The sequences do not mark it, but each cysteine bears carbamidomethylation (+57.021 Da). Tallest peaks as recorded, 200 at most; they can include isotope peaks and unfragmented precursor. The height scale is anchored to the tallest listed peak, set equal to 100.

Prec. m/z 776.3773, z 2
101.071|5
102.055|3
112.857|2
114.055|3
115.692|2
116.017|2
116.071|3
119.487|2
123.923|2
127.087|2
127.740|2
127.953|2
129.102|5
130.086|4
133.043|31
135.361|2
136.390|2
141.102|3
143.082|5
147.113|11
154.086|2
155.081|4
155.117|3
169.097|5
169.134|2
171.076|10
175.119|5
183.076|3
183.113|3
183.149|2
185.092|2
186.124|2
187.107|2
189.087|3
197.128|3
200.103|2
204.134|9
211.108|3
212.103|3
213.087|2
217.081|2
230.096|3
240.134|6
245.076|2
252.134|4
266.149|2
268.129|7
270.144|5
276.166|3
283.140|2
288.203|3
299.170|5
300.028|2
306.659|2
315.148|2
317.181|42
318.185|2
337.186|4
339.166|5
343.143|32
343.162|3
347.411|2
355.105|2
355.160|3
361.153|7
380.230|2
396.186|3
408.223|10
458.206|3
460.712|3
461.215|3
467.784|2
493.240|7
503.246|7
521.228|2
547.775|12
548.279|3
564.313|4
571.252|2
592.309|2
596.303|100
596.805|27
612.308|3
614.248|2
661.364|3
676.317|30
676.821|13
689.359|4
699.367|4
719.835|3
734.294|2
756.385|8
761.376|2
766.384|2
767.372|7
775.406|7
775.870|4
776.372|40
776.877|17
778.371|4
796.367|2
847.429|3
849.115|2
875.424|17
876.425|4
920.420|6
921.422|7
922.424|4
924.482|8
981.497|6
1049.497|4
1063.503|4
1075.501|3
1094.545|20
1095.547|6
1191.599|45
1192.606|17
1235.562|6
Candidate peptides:
  ISCPP[Oxidation]GPAGPVGEP[Oxidation]GK 90%
Calculated monoisotopic mass: 1550.7399 Da
Bond coverage: 12 of 15
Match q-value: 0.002
From protein: Bm1714 (Bm1714, A0A0K0J2R7)
Observed mass: 1550.740 Da
Peak labels: y1 147.113; y2 204.134; y3 317.181; y5 503.246; y7 699.367; y8 756.385; y10 924.482; y11 981.497; y12 1094.545; y12^2+ 547.775; y13 1191.599; y13^2+ 596.303; y14^2+ 676.317; y15^2+ 719.835; b3 361.153; b4 458.206; b5 571.252; b8 796.367; b11 1049.497; b13 1235.562; y1-H2O 129.102; y1-NH3 130.086; y2-H2O 186.124; y2-NH3 187.107; y3-H2O 299.170; b2-H2O 183.113; b3-H2O 343.143; p-H2O^2+ 767.372; p^2+ 776.372; internal GP-CO 127.087; internal PA-CO 141.102; internal P[Oxidation]G-CO 143.082; internal GP 155.081; internal PA 169.097; internal PV-CO 169.134; internal P[Oxidation]G 171.076; internal PV 197.128; internal PP[Oxidation] 211.108; internal PP[Oxidation]G 268.129; internal GPAG 283.140; internal P[Oxidation]GPA 339.166; internal P[Oxidation]GPAG 396.186; internal PP[Oxidation]GPAG 493.240; immonium E 102.055; immonium C(cam) 133.043; y3 isotope 318.185; y12^2+ isotope 548.279; y13^2+ isotope 596.805; y14^2+ isotope 676.821; p^2+ isotope 776.877; y12 isotope 1095.547; y13 isotope 1192.606

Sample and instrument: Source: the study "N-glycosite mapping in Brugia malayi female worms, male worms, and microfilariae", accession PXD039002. Taxonomy: Brugia malayi. Recorded for this sample: material: whole worms; time: adult male; treatment: PNGase F deglycosylation in 18O water; extract: total tryptic peptides (no enrichment). The protein sample was treated with trypsin for digestion. The mass spectrometer was Q Exactive.